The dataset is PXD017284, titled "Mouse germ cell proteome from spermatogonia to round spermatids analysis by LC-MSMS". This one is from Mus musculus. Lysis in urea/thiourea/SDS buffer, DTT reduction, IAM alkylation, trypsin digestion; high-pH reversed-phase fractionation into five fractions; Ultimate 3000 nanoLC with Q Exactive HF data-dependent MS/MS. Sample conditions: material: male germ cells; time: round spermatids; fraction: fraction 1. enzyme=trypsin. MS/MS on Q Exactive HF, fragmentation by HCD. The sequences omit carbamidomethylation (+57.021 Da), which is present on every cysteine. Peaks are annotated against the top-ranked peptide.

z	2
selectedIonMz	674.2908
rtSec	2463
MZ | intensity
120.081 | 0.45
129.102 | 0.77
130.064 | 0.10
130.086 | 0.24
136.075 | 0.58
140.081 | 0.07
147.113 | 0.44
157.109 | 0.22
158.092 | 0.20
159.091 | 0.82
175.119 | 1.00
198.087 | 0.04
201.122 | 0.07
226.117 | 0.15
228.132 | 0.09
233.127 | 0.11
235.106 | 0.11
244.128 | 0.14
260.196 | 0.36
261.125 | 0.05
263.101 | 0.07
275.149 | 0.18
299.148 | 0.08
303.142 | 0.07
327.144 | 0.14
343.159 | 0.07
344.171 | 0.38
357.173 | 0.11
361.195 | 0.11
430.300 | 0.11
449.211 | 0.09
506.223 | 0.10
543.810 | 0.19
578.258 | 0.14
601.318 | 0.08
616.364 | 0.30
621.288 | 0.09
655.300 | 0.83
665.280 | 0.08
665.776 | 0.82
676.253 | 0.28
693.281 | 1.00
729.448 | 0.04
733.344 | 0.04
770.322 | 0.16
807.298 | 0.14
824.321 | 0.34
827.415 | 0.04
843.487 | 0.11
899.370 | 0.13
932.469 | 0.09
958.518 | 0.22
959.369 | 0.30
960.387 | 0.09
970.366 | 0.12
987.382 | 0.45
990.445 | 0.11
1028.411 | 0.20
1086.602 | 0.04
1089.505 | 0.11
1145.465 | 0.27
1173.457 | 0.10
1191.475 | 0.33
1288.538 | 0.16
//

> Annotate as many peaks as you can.
ion	m/z
y_1 +R	175.12
y_2 +W	361.20
y_4 +MY	655.30
y_5 +D	770.32
y_6 +E	899.37
y_7 +E	1028.41
y_8 +Y	1191.48
b_3 +RYE	449.21
b_4 +E	578.26
b_5 +D	693.28
b_6 +M	824.32
b_7 +Y	987.38
b_8 +W	1173.46
y_1-H2O	157.11
y_1-NH3	158.09
y_2-NH3	344.17
b_2-NH3	303.14
b_5-NH3	676.25
b_6-NH3	807.30
b_7-NH3	970.37
a_8	1145.47
precursor-H2O++	665.28
precursor-NH3++	665.78
imm(Y)	136.08
imm(W)	159.09

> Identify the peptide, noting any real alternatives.
RYEEDMYWR
Confidence: 99%

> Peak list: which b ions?
b3, b4, b5, b6, b7 and b8.